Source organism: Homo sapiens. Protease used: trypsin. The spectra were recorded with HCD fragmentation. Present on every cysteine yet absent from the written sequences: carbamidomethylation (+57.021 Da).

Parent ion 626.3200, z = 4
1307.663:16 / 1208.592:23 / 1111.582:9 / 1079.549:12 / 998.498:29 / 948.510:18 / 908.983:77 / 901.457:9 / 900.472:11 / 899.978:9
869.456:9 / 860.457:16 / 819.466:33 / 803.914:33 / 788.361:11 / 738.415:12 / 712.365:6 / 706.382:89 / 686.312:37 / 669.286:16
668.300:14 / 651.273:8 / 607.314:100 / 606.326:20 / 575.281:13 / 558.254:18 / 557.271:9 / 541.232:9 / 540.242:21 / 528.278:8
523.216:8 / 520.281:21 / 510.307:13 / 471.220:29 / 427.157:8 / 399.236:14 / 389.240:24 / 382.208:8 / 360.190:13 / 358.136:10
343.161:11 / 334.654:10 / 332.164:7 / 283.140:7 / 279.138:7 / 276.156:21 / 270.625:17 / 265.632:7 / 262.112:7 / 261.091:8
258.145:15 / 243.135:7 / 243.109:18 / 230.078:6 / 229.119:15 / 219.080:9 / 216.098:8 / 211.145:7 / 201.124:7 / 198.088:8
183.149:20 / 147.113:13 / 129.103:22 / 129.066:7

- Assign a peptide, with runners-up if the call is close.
  IDNQSQPLGNKVEMEIVSMLEK
Confidence: 99%

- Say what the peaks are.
  129.103 y1-H2O+ | 147.113 y1+ | 183.149 internal PL-CO | 198.088 internal QS-H2O | 201.124 a2+ | 211.145 internal PL | 216.098 internal QS | 219.080 internal SM | 229.119 b2+ | 230.078 internal DN | 243.109 internal NQ | 243.135 internal EI | 258.145 y2-H2O+ | 261.091 internal EM | 276.156 y2+ | 332.164 internal SML | 343.161 b3+ | 358.136 internal DNQ | 382.208 internal PLGN | 389.240 y3+ | 399.236 internal GNKV | 471.220 b4+ | 510.307 internal PLGNK | 520.281 y4+ | 540.242 b5-H2O+ | 541.232 b5-NH3+ | 558.254 b5+ | 606.326 y16+++ | 607.314 y5+ | 668.300 b6-H2O+ | 669.286 b6-NH3+ | 686.312 b6+ | 706.382 y6+ | 712.365 b13++ | 803.914 y14++ | 819.466 y7+ | 860.457 y15++ | 899.978 y16-H2O++ | 900.472 y16-NH3++ | 908.983 y16++ | 948.510 y8+ | 1079.549 y9+ | 1208.592 y10+ | 1307.663 y11+

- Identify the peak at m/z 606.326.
  That's y16+++ at m/z 606.326, in other words the last 16 residues (PLGNKVEMEIVSMLEK), charge 3+.

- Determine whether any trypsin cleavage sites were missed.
  After K11; 1 in total.

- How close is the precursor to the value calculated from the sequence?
  Calculated m/z 626.3199 implies an error of +0.1 ppm.

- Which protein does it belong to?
  Tropomodulin-1 (TMOD1, P28289), residues 287 to 308.